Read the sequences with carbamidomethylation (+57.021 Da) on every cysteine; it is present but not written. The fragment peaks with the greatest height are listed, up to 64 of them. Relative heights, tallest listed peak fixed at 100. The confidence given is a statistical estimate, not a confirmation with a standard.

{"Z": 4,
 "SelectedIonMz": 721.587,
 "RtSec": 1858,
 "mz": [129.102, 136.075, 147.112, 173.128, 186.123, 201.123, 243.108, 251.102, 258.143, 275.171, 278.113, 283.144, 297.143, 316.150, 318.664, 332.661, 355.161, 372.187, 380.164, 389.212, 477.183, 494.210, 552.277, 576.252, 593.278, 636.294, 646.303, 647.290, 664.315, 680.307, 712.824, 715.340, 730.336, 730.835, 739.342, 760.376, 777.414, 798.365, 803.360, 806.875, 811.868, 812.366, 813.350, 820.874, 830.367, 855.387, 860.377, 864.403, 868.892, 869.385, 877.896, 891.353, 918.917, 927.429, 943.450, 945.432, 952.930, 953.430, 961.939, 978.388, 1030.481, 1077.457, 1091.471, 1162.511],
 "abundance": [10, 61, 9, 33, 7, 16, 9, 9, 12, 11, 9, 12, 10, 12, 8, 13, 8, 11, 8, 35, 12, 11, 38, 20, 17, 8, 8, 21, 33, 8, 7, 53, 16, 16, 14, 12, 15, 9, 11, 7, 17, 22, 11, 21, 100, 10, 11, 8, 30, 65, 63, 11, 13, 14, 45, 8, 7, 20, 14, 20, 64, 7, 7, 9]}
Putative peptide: QNHNVALSGGSSHSTYNVSLDYYNQK 0.99
Elemental formula: C123H183N37O44
Monoisotopic mass: 2882.3220 Da
Bonds covered: 17 of 25
Matched peaks: 147.11 is y1 | 275.17 is y2 | 389.21 is y3 | 552.28 is y4 | 715.34 is y5 | 830.37 is y6 | 943.45 is y7 | 1030.48 is y8 | 953.43 is y16 2+ | 243.11 is b2 | 380.16 is b3 | 494.21 is b4 | 593.28 is b5 | 297.14 is b5 2+ | 664.32 is b6 | 332.66 is b6 2+ | 739.34 is b15 2+ | 820.87 is b16 2+ | 877.90 is b17 2+ | 927.43 is b18 2+ | 129.10 is y1-H2O | 258.14 is y2-NH3 | 372.19 is y3-NH3 | 477.18 is b4-NH3 | 576.25 is b5-NH3 | 646.30 is b6-H2O | 647.29 is b6-NH3 | 760.38 is b7-NH3 | 636.29 is b13-H2O 2+ | 680.31 is b14-NH3 2+ | 730.34 is b15-H2O 2+ | 730.84 is b15-NH3 2+ | 811.87 is b16-H2O 2+ | 868.89 is b17-H2O 2+ | 869.39 is b17-NH3 2+ | 918.92 is b18-NH3 2+ | 961.94 is b19-H2O 2+ | 173.13 is internal LS-CO | 201.12 is internal LS | 278.11 is internal YN | 316.15 is internal SLD | 136.08 is imm Y | 812.37 is b16-H2O 2+ isotope

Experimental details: Proteolytic enzyme: trypsin. The mass spectrometer used was Q Exactive HF, with HCD as the fragmentation method.